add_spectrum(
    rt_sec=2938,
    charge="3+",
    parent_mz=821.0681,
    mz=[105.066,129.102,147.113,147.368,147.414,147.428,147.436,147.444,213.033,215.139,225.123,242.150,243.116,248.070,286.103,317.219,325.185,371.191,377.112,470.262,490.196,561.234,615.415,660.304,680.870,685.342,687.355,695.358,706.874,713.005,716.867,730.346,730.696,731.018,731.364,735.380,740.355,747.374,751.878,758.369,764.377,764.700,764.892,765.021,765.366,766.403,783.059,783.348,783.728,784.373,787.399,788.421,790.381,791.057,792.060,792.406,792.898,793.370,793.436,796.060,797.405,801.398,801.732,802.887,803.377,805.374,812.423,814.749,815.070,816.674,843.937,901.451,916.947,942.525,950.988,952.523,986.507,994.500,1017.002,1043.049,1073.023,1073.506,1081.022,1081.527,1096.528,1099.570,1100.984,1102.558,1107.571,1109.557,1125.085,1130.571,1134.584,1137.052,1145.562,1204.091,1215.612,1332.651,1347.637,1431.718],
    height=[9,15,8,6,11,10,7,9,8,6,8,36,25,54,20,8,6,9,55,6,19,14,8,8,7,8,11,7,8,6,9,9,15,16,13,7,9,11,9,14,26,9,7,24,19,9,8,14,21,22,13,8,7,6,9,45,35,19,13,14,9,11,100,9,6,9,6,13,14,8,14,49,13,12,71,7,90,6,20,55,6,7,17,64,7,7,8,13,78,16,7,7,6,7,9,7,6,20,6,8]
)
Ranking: {"SC[+57.0215]ELAVDLAAVTEC[+57.0215]PDDIGKLGK": "99%"}
PTMs: carbamidomethylation on C2 and carbamidomethylation on C14
Molecular formula: C103H173N27O38S2
Calculated mass: 2460.1876 Da
Mass error: -2.1 ppm
Explained intensity: 41%
Order not shown by the fragments: T12-E13, P15-D17, I18-K20, L21-G22
Peak annotations: 129.10 is y_1-H2O, 147.11 is y_1, 242.15 is AAV internal, 248.07 is b_2, 317.22 is y_3, 371.19 is DLAA internal, 377.11 is b_3, 490.20 is b_4, 561.23 is b_5, 615.42 is y_6, 660.30 is b_6, 751.88 is y_14^2+, 787.40 is y_15^2+, 792.06 is y_22^3+, 815.07 is precursor-H2O^3+, 843.94 is y_16^2+, 901.45 is y_17^2+, 942.53 is y_9, 950.99 is y_18^2+, 986.51 is y_19^2+, 1043.05 is y_20^2+, 1102.56 is y_10, 1107.57 is y_21^2+, 1332.65 is y_12, 1431.72 is y_13

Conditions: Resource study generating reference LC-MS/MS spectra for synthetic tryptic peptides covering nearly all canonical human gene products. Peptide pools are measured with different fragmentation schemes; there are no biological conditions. Sample conditions: run type: standard. Precursor fragmentation: HCD. The sample consists of synthetic peptides.